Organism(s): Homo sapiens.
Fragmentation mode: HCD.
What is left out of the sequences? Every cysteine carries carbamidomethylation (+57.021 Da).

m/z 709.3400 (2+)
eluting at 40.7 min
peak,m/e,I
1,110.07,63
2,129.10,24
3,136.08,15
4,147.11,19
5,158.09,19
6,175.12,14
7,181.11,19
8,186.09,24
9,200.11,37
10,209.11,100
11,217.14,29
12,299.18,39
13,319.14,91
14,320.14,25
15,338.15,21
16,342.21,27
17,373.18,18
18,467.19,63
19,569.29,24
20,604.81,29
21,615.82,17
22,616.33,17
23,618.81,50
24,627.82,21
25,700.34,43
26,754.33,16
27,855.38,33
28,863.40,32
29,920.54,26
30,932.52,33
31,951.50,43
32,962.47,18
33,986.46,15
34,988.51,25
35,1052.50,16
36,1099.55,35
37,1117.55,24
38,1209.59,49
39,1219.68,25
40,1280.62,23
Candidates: {"HAEEPWVHLHY": "99%"}
Modifications: none
Species: Homo sapiens
Stretches of unproven order: P5-V7
Labelled peaks: 319.14 y2, 569.29 y4, 951.50 y7, 1209.59 y9, 1280.62 y10, 209.11 b2, 338.15 b3, 467.19 b4, 986.46 b8, 1099.55 b9, 618.81 b10++, 320.14 b3-H2O, 181.11 a2, 700.34 parent-H2O++, 110.07 H immonium, 136.08 Y immonium